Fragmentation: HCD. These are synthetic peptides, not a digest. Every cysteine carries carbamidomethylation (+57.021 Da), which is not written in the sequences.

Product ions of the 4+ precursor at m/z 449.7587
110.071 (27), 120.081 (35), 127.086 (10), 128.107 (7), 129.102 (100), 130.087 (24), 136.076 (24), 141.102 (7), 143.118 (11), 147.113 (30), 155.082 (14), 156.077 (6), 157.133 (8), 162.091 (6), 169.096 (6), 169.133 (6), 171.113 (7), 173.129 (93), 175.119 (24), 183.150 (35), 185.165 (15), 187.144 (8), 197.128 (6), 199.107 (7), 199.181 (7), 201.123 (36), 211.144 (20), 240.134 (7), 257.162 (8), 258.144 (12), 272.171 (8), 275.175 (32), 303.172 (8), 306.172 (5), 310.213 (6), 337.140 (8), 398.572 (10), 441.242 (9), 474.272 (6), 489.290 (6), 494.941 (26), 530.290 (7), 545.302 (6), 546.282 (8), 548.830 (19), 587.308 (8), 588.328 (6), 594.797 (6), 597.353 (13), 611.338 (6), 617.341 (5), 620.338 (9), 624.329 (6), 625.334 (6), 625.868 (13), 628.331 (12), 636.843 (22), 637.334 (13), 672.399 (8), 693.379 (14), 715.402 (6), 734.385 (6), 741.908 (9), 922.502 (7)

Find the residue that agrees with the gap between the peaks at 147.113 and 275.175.
For a gap of 128.062, the match is glutamine (Q), with residue mass 128.059.

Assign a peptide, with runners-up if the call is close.
TVIPIVNHSSKMTIQK
Certainty: firm

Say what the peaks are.
147.11 (y_1); 275.18 (y_2); 620.34 (y_5); 922.50 (y_8); 530.29 (y_9(2+)); 587.31 (y_10(2+)); 636.84 (y_11(2+)); 693.38 (y_12(2+)); 741.91 (y_13(2+)); 494.94 (y_13(3+)); 201.12 (b_2); 129.10 (y_1-H2O); 130.09 (y_1-NH3); 257.16 (y_2-H2O); 258.14 (y_2-NH3); 628.33 (y_11-NH3(2+)); 173.13 (a_2); 310.21 (internal VIP); 474.27 (internal KMTI); 110.07 (imm H)

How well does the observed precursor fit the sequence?
We calculate m/z 449.7579, so the error is +1.7 ppm.

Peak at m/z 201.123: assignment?
m/z 201.123 = b_2; the first 2 residues (TV), charge 1+.